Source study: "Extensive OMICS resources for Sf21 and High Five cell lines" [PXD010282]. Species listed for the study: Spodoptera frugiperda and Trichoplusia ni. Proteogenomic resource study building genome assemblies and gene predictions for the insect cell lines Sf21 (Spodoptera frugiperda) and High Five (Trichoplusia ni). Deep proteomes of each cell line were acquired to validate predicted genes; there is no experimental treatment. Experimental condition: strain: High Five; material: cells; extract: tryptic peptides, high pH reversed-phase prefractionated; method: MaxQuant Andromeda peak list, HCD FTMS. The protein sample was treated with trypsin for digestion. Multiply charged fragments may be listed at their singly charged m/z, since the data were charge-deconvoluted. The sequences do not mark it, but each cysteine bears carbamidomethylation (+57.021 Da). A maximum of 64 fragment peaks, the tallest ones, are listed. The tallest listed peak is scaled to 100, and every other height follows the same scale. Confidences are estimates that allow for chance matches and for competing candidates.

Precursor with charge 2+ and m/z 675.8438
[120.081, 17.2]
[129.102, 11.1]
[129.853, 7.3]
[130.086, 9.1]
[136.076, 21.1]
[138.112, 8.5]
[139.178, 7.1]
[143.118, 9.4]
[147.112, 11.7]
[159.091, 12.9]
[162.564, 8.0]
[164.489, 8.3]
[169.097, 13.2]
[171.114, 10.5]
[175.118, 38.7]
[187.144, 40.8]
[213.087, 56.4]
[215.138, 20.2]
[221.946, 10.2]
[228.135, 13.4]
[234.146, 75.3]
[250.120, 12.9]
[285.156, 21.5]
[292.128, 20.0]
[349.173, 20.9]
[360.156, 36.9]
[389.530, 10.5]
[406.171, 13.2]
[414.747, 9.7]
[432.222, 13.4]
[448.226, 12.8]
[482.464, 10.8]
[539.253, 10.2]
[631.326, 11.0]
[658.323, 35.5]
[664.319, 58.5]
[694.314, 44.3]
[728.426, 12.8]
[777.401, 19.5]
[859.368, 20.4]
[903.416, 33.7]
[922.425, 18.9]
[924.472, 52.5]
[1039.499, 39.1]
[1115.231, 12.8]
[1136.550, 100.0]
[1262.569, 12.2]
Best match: LTPDFLSEVN[Deamidated]SK, very strong, 99%
Modified residues: deamidation on N10
Chemical formula: C60H95N13O22
Calculated monoisotopic mass: 1349.6715 Da
Precursor error: +1.2 ppm
Matched intensity: 53%
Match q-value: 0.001
Species: Trichoplusia ni
Residues whose order the peaks leave open: L1-T2, S7-V9
Matched peaks: immonium F = 120.08, y1-H2O = 129.10, y1-NH3 = 130.09, y1 = 147.11, a2 = 187.14, int PD = 213.09, b2 = 215.14, y2 = 234.15, y3 = 349.17, int PDF = 360.16, y6 = 664.32, y7 = 777.40, y8 = 924.47, y9 = 1039.50, y10 = 1136.55